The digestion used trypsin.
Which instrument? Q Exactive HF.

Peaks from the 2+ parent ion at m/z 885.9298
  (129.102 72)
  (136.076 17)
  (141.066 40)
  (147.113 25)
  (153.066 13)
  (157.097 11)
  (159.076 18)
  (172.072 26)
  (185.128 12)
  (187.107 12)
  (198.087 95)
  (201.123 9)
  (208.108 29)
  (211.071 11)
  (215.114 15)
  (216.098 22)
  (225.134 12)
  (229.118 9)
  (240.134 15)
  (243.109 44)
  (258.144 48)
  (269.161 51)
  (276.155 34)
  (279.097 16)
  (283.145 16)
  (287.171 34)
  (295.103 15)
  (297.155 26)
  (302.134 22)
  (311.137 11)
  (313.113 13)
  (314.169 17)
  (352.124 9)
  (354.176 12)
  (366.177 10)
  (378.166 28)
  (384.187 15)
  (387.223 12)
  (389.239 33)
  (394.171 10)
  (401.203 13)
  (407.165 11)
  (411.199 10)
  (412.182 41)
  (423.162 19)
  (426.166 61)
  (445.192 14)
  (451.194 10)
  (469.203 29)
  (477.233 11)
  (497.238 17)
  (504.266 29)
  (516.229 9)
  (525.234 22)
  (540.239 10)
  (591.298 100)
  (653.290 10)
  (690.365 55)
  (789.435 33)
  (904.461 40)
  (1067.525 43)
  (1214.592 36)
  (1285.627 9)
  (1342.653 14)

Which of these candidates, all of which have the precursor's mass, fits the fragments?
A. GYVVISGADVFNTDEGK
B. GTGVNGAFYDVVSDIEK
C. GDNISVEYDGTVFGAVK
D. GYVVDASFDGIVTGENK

B. Compare the matched b and y ions: 1 for A, 14 for B, 1 for C and 1 for D.

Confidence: very strong
Interpreted peaks:
y1-H2O	129.102
imm. Y	136.076
b2-H2O	141.066
y1	147.113
int(GV)	157.097
b2	159.076
int(NG)	172.072
int(VS)	187.107
b3-H2O	198.087
int(DI-CO)	201.123
b3	216.098
int(DI)	229.118
int(NGA)	243.109
y2-H2O	258.144
y2	276.155
int(YD)	279.097
int(FY-CO)	283.145
b4-H2O	297.155
int(VSD)	302.134
int(FY)	311.137
int(DVV)	314.169
int(YDV)	378.166
y3	389.239
int(DVVS)	401.203
b5-H2O	411.199
b5-NH3	412.182
int(FYD)	426.166
int(SDIE)	445.192
b6-NH3	469.203
int(YDVV)	477.233
y4	504.266
int(FYDV)	525.234
b7-NH3	540.239
y5	591.298
y6	690.365
y7	789.435
y8	904.461
y9	1067.525
y10	1214.592
y11	1285.627
y12	1342.653